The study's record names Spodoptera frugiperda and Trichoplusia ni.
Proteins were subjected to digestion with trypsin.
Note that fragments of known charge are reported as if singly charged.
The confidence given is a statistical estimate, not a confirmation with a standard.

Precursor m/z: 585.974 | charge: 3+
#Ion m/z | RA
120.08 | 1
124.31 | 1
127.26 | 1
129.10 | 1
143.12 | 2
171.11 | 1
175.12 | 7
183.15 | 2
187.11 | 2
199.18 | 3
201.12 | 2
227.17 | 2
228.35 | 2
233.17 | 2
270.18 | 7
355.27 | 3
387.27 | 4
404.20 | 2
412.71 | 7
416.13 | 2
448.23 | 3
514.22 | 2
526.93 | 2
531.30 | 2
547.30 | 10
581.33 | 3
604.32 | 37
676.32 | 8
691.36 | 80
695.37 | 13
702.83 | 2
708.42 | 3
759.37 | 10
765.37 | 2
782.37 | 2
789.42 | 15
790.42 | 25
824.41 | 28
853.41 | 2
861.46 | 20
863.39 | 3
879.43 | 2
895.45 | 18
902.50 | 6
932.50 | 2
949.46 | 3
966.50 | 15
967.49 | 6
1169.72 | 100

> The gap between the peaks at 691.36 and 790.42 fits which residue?
They sit 99.06 apart, and that matches valine (V) (residue mass 99.07).

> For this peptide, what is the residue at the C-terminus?
Arginine, written R.

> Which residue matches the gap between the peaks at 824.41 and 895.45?
gap=71.04; residue=alanine (A); residue mass=71.04

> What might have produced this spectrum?
LPLEQNEAAVSGC(cam)IVR - fairly high, 95%

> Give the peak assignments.
143.12 [int AV-CO] | 171.11 [int AV] | 175.12 [y1] | 183.15 [a2] | 187.11 [int VS] | 387.27 [y3] | 547.30 [y4] | 581.33 [b5] | 604.32 [y5] | 691.36 [y6] | 695.37 [b6] | 790.42 [y7] | 824.41 [b7] | 861.46 [y8] | 895.45 [b8] | 932.50 [y9] | 949.46 [b9-NH3] | 966.50 [b9]

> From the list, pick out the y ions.
y1, y3, y4, y5, y6, y7, y8 and y9.

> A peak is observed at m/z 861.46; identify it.
The peak at m/z 861.46 is assigned to y8, which represents the last 8 residues (AVSGCIVR), charge 1+.

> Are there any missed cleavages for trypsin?
None.